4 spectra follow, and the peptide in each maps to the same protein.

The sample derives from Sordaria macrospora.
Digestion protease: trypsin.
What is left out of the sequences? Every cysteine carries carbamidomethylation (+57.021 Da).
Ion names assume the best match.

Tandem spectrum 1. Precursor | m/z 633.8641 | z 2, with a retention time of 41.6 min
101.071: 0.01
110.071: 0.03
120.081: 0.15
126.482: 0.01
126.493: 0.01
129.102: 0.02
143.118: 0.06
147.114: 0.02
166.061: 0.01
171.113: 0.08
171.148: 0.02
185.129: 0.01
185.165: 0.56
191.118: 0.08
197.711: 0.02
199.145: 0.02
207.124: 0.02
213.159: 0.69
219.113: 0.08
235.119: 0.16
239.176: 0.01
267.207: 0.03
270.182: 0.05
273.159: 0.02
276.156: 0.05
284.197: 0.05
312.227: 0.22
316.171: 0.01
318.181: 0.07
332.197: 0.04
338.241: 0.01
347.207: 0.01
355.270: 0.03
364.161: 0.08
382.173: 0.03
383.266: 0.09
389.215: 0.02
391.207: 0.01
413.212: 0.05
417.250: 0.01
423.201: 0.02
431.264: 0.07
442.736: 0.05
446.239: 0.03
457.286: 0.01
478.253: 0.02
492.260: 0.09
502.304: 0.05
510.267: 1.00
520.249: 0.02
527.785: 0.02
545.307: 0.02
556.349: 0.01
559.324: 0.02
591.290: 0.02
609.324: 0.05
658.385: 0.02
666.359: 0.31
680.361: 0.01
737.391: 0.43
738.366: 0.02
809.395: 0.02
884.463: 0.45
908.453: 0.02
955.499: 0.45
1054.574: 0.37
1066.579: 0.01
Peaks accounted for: y1 (147.114), y2 (276.156), y3 (413.212), y4 (510.267), y5 (609.324), y6 (666.359), y7 (737.391), y8 (884.463), y8^2+ (442.736), y9 (955.499), y9^2+ (478.253), y10 (1054.574), y10^2+ (527.785), b2 (213.159), b3 (312.227), b4 (383.266), b7 (658.385), y1-H2O (129.102), y4-H2O (492.260), a2 (185.165), a4 (355.270), int VA-CO (143.118), int VA (171.113), int VV-CO (171.148), int AF-CO (191.118), int VV (199.145), int PH-CO (207.124), int AF (219.113), int PH (235.119), int VVA (270.182), int VAF (318.181), int PHE (364.161), int VAFA (389.215), int GVPH (391.207), int VVAF (417.250), imm. H (110.071), imm. F (120.081)
Best match: LVVAFAGVPHEK, probability 0.99

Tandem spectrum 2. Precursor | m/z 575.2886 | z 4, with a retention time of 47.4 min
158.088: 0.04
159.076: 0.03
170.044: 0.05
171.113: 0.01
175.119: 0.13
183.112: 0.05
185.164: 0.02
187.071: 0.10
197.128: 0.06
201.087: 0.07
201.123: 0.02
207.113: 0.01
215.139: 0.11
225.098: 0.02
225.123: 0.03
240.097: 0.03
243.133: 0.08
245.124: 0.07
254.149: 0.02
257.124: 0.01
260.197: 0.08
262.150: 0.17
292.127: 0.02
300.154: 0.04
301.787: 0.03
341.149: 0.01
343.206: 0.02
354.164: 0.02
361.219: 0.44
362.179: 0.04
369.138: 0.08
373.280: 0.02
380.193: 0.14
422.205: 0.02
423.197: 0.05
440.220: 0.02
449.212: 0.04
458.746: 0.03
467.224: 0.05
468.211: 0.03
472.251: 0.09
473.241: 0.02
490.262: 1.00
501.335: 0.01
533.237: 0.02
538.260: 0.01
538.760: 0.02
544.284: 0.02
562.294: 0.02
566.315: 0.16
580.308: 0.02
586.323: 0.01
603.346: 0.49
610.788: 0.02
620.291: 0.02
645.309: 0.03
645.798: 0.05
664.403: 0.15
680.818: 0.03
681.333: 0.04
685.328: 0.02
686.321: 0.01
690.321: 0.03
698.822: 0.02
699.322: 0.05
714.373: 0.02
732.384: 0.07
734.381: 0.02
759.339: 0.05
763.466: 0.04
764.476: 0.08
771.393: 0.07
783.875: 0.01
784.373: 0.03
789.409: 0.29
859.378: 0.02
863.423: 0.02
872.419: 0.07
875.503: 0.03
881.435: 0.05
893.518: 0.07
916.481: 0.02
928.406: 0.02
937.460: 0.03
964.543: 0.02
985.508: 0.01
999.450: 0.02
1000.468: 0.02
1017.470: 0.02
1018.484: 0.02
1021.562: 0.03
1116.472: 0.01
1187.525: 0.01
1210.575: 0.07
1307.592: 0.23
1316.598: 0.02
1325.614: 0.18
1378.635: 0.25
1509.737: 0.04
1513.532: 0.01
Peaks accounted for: y1 (175.119), y2 (262.150), y3 (361.219), y4 (490.262), y5 (603.346), y6 (732.384), y7 (789.409), y13^3+ (473.241), b2 (243.133), b3 (380.193), b4 (467.224), b5 (580.308), b8 (881.435), b9 (1018.484), b10^2+ (538.260), b12 (1325.614), b13^2+ (698.822), b14 (1509.737), b15^2+ (783.875), y2-NH3 (245.124), y3-H2O (343.206), y4-H2O (472.251), y5-NH3 (586.323), y6-H2O (714.373), y7-H2O (771.393), b2-H2O (225.123), b3-H2O (362.179), b4-H2O (449.212), b5-H2O (562.294), b7-H2O (734.381), b8-H2O (863.423), b9-H2O (1000.468), b11-H2O^2+ (610.788), b12-H2O (1307.592), b13-H2O (1378.635), a2 (215.139), int SA (159.076), int LG (171.113), int SL-H2O (183.112), int GE (187.071), int AE (201.087), int SL (201.123), int HS (225.098), int LGE (300.154)
Best match: ELHSLTAEHGYSALGEIEVSR, probability 0.99
Further peaks fit a co-eluting peptide: QGAEVYQILK [z=2] - b3 (257.124), y2 (260.197), y3 (373.280), y5 (664.403), y6 (763.466)

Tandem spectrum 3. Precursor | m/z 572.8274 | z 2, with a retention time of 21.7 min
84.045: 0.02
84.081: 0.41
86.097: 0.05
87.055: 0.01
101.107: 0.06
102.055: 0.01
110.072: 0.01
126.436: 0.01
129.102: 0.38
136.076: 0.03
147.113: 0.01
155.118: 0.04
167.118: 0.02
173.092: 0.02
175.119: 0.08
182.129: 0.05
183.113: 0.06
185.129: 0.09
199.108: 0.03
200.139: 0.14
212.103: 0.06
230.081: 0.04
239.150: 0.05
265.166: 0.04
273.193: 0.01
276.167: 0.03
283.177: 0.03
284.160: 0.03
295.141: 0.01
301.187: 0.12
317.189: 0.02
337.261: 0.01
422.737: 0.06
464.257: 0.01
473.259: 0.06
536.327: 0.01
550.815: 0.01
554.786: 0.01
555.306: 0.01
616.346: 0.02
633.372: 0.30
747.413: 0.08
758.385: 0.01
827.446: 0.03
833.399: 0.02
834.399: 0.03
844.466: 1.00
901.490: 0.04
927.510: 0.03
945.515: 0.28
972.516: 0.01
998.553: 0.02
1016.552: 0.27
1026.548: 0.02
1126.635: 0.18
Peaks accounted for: y1 (175.119), y2 (276.167), y5 (633.372), y5^2+ (317.189), y6 (747.413), y7 (844.466), y7^2+ (422.737), y8 (945.515), y8^2+ (473.259), y9 (1016.552), b2 (200.139), b3 (301.187), y5-NH3 (616.346), y7-NH3 (827.446), y8-H2O (927.510), y8-H2O^2+ (464.257), b2-H2O (182.129), b2-NH3 (183.113), b3-H2O (283.177), b3-NH3 (284.160), a1 (101.107), a3 (273.193), int AT (173.092), int TP (199.108), int PN (212.103), imm. K-NH3 (84.081), imm. L/I (86.097), imm. N (87.055)
Best match: KATPNPFLTR, probability 0.99

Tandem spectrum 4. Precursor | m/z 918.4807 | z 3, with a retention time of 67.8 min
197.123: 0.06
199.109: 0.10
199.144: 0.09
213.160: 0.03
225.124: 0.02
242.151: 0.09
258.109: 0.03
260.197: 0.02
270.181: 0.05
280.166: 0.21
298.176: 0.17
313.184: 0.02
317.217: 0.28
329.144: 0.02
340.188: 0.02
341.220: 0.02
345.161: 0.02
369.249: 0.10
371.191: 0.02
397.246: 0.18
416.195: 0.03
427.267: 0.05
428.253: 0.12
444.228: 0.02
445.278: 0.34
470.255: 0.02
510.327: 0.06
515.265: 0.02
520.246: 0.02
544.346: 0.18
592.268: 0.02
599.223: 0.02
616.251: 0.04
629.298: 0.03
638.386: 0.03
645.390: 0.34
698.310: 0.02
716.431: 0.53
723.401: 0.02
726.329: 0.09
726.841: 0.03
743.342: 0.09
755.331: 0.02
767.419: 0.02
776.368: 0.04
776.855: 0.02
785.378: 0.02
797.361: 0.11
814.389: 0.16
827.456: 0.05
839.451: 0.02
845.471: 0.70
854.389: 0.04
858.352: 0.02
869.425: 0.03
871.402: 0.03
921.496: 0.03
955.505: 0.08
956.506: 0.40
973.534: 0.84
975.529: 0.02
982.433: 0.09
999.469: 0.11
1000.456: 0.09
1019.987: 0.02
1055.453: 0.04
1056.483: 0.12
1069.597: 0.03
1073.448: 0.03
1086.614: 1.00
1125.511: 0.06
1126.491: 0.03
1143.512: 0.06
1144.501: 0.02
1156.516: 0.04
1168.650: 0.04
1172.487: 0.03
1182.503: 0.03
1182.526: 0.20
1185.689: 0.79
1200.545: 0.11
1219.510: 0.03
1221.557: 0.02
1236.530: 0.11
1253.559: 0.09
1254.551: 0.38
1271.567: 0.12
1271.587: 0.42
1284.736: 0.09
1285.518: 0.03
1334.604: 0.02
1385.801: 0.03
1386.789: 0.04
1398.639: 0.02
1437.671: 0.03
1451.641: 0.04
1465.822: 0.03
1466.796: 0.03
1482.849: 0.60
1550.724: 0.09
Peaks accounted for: y2 (260.197), y3 (317.217), y4 (445.278), y5 (544.346), y6 (645.390), y7 (716.431), y8 (845.471), y9 (973.534), y10 (1086.614), y11 (1185.689), y12 (1284.736), y13 (1385.801), y14 (1482.849), b2 (199.144), b4 (313.184), b5 (444.228), b6 (515.265), b7 (629.298), b8 (743.342), b9 (814.389), b10 (871.402), b11 (999.469), b12 (1056.483), b13 (1143.512), b14 (1200.545), b15 (1271.587), y4-H2O (427.267), y4-NH3 (428.253), y8-H2O (827.456), y9-NH3 (956.506), y10-NH3 (1069.597), y11-NH3 (1168.650), y14-NH3 (1465.822), b8-NH3 (726.329), b9-NH3 (797.361), b10-NH3 (854.389), b11-NH3 (982.433), b13-H2O (1125.511), b13-NH3 (1126.491), b14-H2O (1182.526), b15-H2O (1253.559), b15-NH3 (1254.551), b18-H2O (1550.724), int PT (199.109), int VL (213.160), int LQ (242.151), int QE (258.109), int PTV-H2O (280.166), int PTV (298.176), int QEA (329.144), int VLQ (341.220), int VGGM (345.161), int LQE (371.191), int PTVV (397.246), int PTVVL (510.327), int PTVVLQ (638.386)
Best match: VVGGMANNAGQGSGAPTVVLQEATVQGLK, probability 0.99

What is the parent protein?
Mitochondrial-processing peptidase subunit alpha (SMACR_00087, A0A8S8ZDQ6).

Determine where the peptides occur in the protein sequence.
LVVAFAGVPHEK (233-244), KATPNPFLTR (311-320), ELHSLTAEHGYSALGEIEVSR (449-469), VVGGMANNAGQGSGAPTVVLQEATVQGLK (527-555).

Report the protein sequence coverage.
Of 576 residues, they cover 72 (12%).